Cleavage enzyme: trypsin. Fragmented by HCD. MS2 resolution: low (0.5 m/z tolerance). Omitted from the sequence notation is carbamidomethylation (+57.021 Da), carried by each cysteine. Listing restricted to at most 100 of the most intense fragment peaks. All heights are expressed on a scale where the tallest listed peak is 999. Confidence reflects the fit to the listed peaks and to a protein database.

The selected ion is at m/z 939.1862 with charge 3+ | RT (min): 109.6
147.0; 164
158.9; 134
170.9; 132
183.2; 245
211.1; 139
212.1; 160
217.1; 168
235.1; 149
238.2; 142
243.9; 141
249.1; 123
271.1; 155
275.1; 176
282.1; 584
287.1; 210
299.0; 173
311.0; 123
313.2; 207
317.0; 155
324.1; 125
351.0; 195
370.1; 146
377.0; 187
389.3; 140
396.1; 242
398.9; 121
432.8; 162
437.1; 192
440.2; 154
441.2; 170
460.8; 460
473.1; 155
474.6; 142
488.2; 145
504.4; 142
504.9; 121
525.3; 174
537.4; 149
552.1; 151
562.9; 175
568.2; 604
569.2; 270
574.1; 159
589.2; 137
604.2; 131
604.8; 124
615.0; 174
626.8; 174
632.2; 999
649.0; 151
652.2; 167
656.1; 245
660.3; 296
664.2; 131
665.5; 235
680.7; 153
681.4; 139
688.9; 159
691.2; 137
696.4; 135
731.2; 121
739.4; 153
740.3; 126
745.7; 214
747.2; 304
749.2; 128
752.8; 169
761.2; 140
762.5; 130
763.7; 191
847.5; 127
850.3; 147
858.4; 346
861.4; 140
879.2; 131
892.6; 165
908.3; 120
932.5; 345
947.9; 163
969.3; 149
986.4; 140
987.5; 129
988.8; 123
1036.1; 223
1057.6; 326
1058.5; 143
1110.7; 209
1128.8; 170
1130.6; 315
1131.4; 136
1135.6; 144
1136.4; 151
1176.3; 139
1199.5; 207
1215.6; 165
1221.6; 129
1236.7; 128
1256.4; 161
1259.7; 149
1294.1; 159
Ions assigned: 632.2: y6; 858.4: y8; 932.5: b9; 1057.6: y10; 1130.6: b11; 747.2: b7; 660.3: b6; 1036.1: b20++; 1199.5: y12; 351.0: y3; 147.0: y1; 1058.5: y10 M+1; 986.4: y9; 1131.4: b11 M+1; 170.9: b2
Matches:
* AVFDNISQGVVYLPIAAAQILPALM[Oxidation]GK 0.99
Modifications: oxidation on M25; Formula: C130H211N31O36S; Intensity explained: 23%; Bonds covered: 13 of 26; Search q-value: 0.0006; Precursor neutral mass: 2814.537 Da; Order not shown by the fragments: A1-V2, F3-I6, Q8-G9, Y12-I15, P22-L24, M25-G26